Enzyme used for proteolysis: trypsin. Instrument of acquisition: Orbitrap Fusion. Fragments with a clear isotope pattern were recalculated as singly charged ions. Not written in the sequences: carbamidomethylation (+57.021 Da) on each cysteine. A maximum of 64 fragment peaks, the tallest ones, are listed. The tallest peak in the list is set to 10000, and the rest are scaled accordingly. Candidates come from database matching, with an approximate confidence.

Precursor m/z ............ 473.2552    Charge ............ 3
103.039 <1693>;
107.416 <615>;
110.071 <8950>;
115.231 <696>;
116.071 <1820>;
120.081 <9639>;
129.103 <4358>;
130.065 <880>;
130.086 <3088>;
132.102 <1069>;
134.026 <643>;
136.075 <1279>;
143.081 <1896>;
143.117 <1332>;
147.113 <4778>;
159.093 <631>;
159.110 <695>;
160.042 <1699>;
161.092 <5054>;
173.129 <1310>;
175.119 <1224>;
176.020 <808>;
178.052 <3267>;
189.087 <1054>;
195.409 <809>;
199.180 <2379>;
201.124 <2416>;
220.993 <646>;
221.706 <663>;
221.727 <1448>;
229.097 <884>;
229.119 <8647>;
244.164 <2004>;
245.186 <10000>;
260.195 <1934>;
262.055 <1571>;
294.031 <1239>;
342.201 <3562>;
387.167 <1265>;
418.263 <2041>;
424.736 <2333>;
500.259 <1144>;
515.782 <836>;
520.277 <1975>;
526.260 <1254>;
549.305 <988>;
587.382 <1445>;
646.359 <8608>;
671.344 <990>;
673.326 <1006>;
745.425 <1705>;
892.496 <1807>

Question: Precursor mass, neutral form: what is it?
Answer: Computed: 1416.744 Da. Method: (m/z − 1.00728) × 3.

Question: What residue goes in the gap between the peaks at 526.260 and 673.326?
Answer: The residue matching the gap of 147.066 is phenylalanine (F), residue mass 147.068.

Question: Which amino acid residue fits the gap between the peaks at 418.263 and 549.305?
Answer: The spacing comes out at 131.042. That corresponds to methionine (M), residue mass 131.040.

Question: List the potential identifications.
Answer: TSSLHFVPMSALK (confidence 99%)

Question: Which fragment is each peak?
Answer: 147.113: y(1); 260.195: y(2); 418.263: y(4); 549.305: y(5); 646.359: y(6); 745.425: y(7); 892.496: y(8); 189.087: b(2); 526.260: b(5); 673.326: b(6); 129.103: y(1)-H2O; 130.086: y(1)-NH3; 201.124: y(4)-NH3++; 161.092: a(2); 387.167: internal PMSA; 110.071: Imm-H; 120.081: Imm-F

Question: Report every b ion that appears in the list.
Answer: b2, b5 and b6.